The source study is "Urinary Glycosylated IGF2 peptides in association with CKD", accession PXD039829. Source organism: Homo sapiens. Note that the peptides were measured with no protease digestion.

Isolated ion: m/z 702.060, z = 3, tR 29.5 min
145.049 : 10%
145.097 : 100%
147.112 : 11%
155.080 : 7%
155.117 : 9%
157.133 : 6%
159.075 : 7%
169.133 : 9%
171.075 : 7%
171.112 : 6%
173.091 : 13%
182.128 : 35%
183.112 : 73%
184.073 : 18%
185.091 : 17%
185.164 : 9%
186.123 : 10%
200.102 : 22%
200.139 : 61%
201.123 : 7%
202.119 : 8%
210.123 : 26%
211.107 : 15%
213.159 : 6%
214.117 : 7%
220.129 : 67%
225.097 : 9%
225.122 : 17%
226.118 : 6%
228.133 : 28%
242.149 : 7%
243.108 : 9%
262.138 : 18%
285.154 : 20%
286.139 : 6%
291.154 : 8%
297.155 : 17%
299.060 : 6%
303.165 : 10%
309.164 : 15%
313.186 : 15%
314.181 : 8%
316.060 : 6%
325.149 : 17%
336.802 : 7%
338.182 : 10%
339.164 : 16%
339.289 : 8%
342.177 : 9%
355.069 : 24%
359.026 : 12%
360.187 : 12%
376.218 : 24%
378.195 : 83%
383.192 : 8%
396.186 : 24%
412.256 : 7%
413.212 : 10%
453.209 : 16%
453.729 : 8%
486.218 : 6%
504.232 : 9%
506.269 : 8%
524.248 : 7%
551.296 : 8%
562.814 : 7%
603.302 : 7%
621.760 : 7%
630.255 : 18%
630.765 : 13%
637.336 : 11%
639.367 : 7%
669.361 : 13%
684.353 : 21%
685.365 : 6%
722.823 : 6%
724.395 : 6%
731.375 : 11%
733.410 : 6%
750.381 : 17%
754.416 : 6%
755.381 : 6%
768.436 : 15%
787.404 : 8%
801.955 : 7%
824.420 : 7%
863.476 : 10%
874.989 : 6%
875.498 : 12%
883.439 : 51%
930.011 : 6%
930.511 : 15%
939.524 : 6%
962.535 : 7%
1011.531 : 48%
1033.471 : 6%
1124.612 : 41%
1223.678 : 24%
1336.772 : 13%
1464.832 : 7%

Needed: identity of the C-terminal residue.
That is leucine or isoleucine (L/I).

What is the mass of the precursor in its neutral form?
Multiplying (m/z − 1.00728) by 3 gives a neutral mass of 2103.158 Da.

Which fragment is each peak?
y7^2 at 378.195; a2 at 200.139; y9 at 883.439; y10 at 1011.531; y11 at 1124.612; b2 at 228.133; b2-H2O at 210.123; y12 at 1223.678; b4-NH3 at 396.186; internal VQG at 285.154; b8-H2O at 750.381; b5-NH3 at 453.209; b3-NH3 at 339.164; b2-NH3 at 211.107; y15^2 at 768.436; internal AQL at 313.186; y19-NH3^2 at 930.511; y13 at 1336.772; y18^2 iso1 at 875.498; b9-H2O at 863.476; b4 at 413.212; b3-H2O at 338.182; internal QGG at 243.108; internal VQGG at 342.177; b6-H2O at 551.296; y10^2 at 506.269; b10-H2O at 962.535; y3-H2O at 242.149; internal VAQL at 412.256; y11^2 at 562.814; y14 at 1464.832; internal GGV at 214.117; b16-H2O^2 at 801.955; y18^2 at 874.989; y7 at 755.381; y19-H2O^2 at 930.011; y2-H2O at 171.112; y14-NH3^2 at 724.395

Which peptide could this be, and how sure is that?
QVQGGVAQLVIKGARDSHAGL
Match confidence: 99%
Other possibilities: none

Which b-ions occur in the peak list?
b2 and b4.